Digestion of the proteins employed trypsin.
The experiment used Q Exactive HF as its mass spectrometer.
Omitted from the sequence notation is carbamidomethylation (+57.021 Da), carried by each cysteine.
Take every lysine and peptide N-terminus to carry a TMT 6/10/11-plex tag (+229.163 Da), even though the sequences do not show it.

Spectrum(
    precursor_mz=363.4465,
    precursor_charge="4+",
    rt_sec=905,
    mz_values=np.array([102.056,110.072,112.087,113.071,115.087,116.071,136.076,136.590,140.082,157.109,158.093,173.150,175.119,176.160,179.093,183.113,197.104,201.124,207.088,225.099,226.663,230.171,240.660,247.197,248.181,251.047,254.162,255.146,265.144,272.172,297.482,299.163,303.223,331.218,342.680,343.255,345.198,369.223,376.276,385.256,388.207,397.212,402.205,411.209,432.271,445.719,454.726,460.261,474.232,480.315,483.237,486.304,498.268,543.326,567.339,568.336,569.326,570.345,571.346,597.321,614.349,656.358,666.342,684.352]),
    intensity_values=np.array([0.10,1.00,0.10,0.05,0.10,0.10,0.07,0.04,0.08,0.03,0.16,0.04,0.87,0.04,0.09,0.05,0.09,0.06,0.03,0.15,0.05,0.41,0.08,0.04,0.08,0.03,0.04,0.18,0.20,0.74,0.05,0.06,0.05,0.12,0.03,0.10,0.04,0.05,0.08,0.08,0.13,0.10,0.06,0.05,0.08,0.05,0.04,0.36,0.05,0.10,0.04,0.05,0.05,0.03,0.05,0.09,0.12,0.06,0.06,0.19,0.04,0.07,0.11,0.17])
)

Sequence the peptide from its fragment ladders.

The precursor, m/z 363.4465 with charge state 4+, has neutral mass 1449.757 Da.

y-ion series, C-terminus onward, starting at 19.018 (water plus a proton):
y1 175.119: +156.101 = R
y2 272.172: +97.053 = P
y3 385.256: +113.084 = L/I
y4 486.304: +101.048 = T
y5 543.326: +57.022 = G
Gap between the last y ion and the whole peptide (MH+): 907.44 = an unassigned stretch

b ions: N-terminus first, starting mass one proton (1.007):
b1 331.218: +330.211 = T with the terminal +229.16
b2 460.261: +129.043 = E
b3 597.321: +137.060 = H
b4 684.352: +87.031 = S

Between the cleavages of b 684.352 and y 543.326, by the precursor mass: 224.09 = tentatively H + S, order unknown

From these steps alone: TEHS[gap 224.09]GTLPR. L is written for L/I.

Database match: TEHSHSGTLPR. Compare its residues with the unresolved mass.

224.09 = HS (calculated 224.091)
Calculated mass 1449.753 Da; observed 1449.757 Da.

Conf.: secure, 99%
Fragment assignments: immonium E = 102.056, immonium H = 110.072, immonium R-NH3 = 112.087, y2++ = 136.590, y1-H2O = 157.109, y1-NH3 = 158.093, y1 = 175.119, HS-CO internal = 197.104, HS-H2O internal = 207.088, HS internal = 225.099, intact tag = 230.171, y2-H2O = 254.162, y2-NH3 = 255.146, y2 = 272.172, b3++ = 299.163, a1 = 303.223, b1 = 331.218, b4++ = 342.680, y3 = 385.256, b5-H2O++ = 402.205, b5++ = 411.209, b6-H2O++ = 445.719, b6++ = 454.726, b2 = 460.261, b7-H2O++ = 474.232, b7++ = 483.237, y4 = 486.304, y5 = 543.326, a3 = 569.326, b3 = 597.321, a4 = 656.358, b4-H2O = 666.342, b4 = 684.352